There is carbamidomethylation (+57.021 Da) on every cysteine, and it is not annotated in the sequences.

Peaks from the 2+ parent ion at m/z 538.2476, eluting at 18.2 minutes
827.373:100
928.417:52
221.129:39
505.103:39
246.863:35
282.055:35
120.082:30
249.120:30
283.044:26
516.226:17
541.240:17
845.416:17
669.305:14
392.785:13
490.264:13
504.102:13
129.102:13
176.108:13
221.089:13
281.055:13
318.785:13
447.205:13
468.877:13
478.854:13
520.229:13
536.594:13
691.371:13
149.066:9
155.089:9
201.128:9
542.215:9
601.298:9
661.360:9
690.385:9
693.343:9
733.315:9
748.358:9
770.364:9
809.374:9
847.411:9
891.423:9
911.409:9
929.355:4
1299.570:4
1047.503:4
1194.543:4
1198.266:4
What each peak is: y4 = 541.240; y5 +Q = 669.305; y6 +T = 770.364; y7 +G = 827.373; y8 +T = 928.417; b2 +FT = 249.120; y1-H2O = 129.102; y7-H2O = 809.374; y8-NH3 = 911.409; a2 = 221.129; imm. F = 120.082
Peptide: FTGTQYACK
Conf.: 99%
Modifications: only the fixed ones; Chemical formula: C47H70N12O15S; Monoisotopic mass: 1074.4804 Da; Cleavages seen: 5 of 8; Protein's organism: Actinidia chinensis; Neutral mass: 1074.481 Da; Order taken from the database: Y6-K9

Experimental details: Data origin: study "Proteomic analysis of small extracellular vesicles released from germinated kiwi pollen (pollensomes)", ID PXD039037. Sampled organism(s): Actinidia chinensis. Extracellular vesicles (pollensomes) were isolated from the medium of kiwi pollen germinated in vitro and profiled by proteomics. The aim was to characterise the vesicle proteome and its markers such as ALIX homolog. The sample: material: extracellular vesicles from pollen; treatment: germinated pollen; medium: germination medium (10% sucrose, boric acid, calcium nitrate). Digestion protease: trypsin. Which instrument? TripleTOF 6600.